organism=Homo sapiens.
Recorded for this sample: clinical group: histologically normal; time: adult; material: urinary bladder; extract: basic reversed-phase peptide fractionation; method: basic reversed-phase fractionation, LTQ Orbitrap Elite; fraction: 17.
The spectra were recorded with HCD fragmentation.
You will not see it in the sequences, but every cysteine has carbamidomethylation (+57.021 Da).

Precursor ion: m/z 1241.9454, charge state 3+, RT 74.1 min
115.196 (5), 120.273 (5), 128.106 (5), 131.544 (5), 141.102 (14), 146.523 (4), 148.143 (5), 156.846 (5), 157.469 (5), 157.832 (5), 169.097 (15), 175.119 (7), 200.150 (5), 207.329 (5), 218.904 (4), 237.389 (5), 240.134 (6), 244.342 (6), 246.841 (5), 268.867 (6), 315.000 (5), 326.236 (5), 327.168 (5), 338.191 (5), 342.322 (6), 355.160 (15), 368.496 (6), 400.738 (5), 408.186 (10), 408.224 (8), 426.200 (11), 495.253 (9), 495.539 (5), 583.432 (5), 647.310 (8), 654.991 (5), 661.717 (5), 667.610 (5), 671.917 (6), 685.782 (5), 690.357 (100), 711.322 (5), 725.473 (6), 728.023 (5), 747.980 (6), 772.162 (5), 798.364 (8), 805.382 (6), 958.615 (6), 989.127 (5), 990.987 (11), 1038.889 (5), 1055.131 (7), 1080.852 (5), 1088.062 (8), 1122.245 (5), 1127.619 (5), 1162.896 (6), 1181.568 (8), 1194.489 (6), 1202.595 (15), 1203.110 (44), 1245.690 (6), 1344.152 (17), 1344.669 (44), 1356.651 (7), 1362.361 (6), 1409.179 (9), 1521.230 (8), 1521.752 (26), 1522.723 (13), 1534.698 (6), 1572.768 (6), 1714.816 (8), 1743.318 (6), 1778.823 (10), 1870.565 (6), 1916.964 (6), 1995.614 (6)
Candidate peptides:
* APAPASSTPQEPWPGPTAPSPTSRPPWAVDPAFAER - 90%
Mods: none | Protein: PDZ and LIM domain protein 7 (PDLIM7, Q9NR12) | Residues: 198-233 | Species: Homo sapiens
Matched peaks: 141.102 [a2], 169.097 [b2], 175.119 [y1], 240.134 [b3], 327.168 [TPQ internal], 355.160 [PQE internal], 408.224 [b5], 495.253 [b6], 690.357 [y6], 805.382 [y7], 990.987 [y18^2], 1202.595 [y23^2], 1521.230 [y28^2]